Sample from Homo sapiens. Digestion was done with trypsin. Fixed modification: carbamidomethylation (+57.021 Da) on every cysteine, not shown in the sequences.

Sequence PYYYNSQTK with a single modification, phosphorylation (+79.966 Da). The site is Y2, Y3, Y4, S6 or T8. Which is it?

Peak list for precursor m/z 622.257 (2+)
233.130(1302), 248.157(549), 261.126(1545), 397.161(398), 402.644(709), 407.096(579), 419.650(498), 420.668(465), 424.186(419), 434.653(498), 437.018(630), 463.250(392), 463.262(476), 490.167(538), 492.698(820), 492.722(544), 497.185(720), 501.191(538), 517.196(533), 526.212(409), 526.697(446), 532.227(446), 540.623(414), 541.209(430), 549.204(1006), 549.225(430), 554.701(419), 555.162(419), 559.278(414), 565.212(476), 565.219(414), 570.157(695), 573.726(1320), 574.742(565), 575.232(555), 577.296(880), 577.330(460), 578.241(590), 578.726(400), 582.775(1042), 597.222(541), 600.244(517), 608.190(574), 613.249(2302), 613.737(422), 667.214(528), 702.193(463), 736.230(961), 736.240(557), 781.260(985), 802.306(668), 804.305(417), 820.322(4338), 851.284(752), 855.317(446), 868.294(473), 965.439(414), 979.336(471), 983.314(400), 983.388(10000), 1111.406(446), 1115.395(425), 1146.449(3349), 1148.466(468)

For b_3 at 424.186 and y_6 at 820.322, Y4 gives a match and placement on Y3 gives none. Y4 fits b_2 at 261.126, y_6 at 820.322 and y_7 at 983.388; the alternative, Y2, fails to. Y4, not S6, is consistent with y_5 at 577.296, b_4 at 667.214 and b_5 at 781.260. Y4 is the modified position, so the peptide reads PYYY(ph)NSQTK.

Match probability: 99%
Fragment matches: 248.157 = y_2 +TK, 463.250 = y_4 +SQ, 577.296 = y_5 +N, 820.322 = y_6 +Y(ph), 983.388 = y_7 +Y, 1146.449 = y_8 +Y, 573.726 = y_8++, 261.126 = b_2 +PY, 424.186 = b_3 +Y, 667.214 = b_4 +Y(ph), 781.260 = b_5 +N, 868.294 = b_6 +S, 559.278 = y_5-H2O, 802.306 = y_6-H2O, 565.212 = y_8-NH3++, 979.336 = b_7-NH3, 233.130 = a_2, 613.249 = prec-H2O++, 613.737 = prec-NH3++